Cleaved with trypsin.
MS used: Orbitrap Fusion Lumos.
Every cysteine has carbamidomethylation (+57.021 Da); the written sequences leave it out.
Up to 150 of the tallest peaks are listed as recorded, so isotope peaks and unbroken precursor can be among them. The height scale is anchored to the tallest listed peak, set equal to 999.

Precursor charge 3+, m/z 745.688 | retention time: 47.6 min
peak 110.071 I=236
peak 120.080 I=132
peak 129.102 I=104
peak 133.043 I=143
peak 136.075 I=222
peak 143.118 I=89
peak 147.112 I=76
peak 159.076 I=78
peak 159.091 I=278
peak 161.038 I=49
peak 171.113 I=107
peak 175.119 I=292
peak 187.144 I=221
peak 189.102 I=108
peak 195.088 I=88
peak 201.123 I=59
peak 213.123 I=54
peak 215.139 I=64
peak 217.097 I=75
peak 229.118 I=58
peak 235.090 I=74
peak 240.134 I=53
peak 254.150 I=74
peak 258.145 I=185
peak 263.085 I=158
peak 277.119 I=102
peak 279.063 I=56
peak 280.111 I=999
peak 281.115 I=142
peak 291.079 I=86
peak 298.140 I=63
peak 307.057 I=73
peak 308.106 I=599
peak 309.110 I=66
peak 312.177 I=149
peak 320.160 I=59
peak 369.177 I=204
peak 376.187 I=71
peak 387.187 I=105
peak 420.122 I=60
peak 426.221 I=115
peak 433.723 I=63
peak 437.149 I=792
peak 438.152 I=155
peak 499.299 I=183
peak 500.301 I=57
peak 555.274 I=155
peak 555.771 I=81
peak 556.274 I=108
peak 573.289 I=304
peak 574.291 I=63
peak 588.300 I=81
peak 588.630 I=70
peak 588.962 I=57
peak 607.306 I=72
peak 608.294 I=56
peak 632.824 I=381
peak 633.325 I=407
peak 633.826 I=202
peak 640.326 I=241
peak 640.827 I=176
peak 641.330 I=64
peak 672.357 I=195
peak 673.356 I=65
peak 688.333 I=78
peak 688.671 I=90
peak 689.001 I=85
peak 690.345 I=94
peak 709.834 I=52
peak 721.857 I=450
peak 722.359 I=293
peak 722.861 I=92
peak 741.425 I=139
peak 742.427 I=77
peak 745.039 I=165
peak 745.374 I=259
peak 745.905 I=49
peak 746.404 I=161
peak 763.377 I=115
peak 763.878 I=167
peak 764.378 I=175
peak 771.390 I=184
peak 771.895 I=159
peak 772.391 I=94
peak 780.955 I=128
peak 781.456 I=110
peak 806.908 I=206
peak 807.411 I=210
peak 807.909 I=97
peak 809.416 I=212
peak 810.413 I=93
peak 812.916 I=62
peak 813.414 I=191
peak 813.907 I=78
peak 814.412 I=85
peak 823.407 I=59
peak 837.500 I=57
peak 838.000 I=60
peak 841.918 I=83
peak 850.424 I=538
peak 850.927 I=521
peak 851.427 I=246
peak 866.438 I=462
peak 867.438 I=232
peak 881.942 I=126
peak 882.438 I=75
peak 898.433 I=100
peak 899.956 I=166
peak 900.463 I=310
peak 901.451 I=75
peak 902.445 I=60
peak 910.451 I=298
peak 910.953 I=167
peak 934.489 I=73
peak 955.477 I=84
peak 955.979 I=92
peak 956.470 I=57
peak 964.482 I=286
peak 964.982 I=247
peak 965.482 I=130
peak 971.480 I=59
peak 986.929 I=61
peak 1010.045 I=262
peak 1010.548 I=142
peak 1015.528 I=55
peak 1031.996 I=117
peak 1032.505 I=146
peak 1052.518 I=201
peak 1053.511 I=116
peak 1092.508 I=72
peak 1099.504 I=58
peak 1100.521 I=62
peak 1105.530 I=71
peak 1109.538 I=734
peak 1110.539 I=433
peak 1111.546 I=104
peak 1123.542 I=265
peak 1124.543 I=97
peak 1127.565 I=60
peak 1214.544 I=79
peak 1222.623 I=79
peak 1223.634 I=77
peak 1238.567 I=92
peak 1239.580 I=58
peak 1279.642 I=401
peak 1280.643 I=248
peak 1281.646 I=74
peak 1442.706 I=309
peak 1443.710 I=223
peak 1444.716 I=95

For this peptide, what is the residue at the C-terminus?
Arginine (R).

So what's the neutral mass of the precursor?
Result 2234.042 Da; calc: (m/z − 1.00728) × 3.

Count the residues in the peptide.
19 residues in total.

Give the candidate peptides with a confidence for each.
  CFEVSAVYGLGWGHVFNHR (confidence 0.99)

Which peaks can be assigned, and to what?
{"175.12": "y1", "312.18": "y2", "426.22": "y3", "573.29": "y4", "672.36": "y5", "809.42": "y6", "866.44": "y7", "433.72": "y7^2+", "1052.52": "y8", "1109.54": "y9", "555.27": "y9^2+", "1222.62": "y10", "1279.64": "y11", "640.33": "y11^2+", "1442.71": "y12", "721.86": "y12^2+", "771.39": "y13^2+", "806.91": "y14^2+", "850.42": "y15^2+", "899.96": "y16^2+", "964.48": "y17^2+", "308.11": "b2", "437.15": "b3", "1092.51": "y9-NH3", "841.92": "y15-NH3^2+", "955.48": "y17-H2O^2+", "133.04": "a1", "280.11": "a2", "143.12": "internal AV-CO", "159.08": "internal SA", "171.11": "internal AV", "195.09": "internal GH", "201.12": "internal EV-CO", "229.12": "internal EV", "240.13": "internal VSA-H2O", "258.15": "internal VSA", "277.12": "internal FE", "320.16": "internal VYG", "376.19": "internal FEV", "387.19": "internal EVSA", "110.07": "Imm-H", "120.08": "Imm-F", "136.08": "Imm-Y", "159.09": "Imm-W", "281.12": "a2 M+1", "309.11": "b2 M+1", "438.15": "b3 M+1", "555.77": "y9^2+ M+1", "556.27": "y9^2+ M+2", "574.29": "y4 M+1", "640.83": "y11^2+ M+1", "641.33": "y11^2+ M+2", "673.36": "y5 M+1", "722.36": "y12^2+ M+1", "722.86": "y12^2+ M+2", "771.90": "y13^2+ M+1", "772.39": "y13^2+ M+2", "807.41": "y14^2+ M+1", "807.91": "y14^2+ M+2", "810.41": "y6 M+1", "850.93": "y15^2+ M+1", "851.43": "y15^2+ M+2", "867.44": "y7 M+1", "900.46": "y16^2+ M+1", "955.98": "y17-H2O^2+ M+1", "964.98": "y17^2+ M+1", "965.48": "y17^2+ M+2", "1110.54": "y9 M+1", "1111.55": "y9 M+2", "1223.63": "y10 M+1", "1280.64": "y11 M+1", "1281.65": "y11 M+2", "1443.71": "y12 M+1", "1444.72": "y12 M+2"}

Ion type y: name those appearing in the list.
y1, y2, y3, y4, y5, y6, y7, y8, y9, y10, y11, y12, y13, y14, y15, y16 and y17.

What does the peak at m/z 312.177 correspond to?
The peak at m/z 312.177 is the ion y2, which here means the last 2 residues (HR), charge 1+.

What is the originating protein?
Major outer membrane protein OmpA (PI172_1321, A0AAD1F7C5), residues 140 to 158 (shared; other genes: 11).

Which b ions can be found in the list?
b2 and b3.